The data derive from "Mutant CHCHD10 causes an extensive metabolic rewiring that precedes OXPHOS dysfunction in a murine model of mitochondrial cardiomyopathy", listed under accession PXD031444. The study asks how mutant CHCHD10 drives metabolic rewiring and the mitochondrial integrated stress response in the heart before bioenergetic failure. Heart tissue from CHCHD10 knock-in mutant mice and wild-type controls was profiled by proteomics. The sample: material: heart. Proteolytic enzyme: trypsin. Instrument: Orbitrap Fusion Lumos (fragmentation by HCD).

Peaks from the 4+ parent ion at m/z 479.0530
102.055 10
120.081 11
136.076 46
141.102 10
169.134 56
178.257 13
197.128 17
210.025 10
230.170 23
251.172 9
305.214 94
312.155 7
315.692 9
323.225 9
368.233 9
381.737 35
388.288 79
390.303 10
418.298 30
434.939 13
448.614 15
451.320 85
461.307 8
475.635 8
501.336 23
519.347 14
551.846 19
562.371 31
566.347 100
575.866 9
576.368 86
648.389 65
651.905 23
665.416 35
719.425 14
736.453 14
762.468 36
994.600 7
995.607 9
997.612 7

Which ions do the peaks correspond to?
451.32 → y1
566.35 → y2
665.42 → y3
762.47 → y4
381.74 → y4++
418.30 → b1
519.35 → b2
648.39 → b3
719.43 → b4
576.37 → b5++
501.34 → b2-H2O
390.30 → a1
169.13 → PV-CO internal
197.13 → PV internal
312.16 → PVD internal
102.06 → imm(E)
305.21 → whole tag

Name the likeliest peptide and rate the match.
{"(tmtpro)-LTEAK(tmtpro)PVDK(tmtpro)": 0.99}

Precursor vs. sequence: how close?
Expected m/z 479.0527; deviation +0.7 ppm.

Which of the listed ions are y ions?
y1, y2, y3 and y4.

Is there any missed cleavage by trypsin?
No site was missed.

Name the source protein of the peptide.
Large ribosomal subunit protein bL12m (Mrpl12, Q9DB15), residues 137 to 145.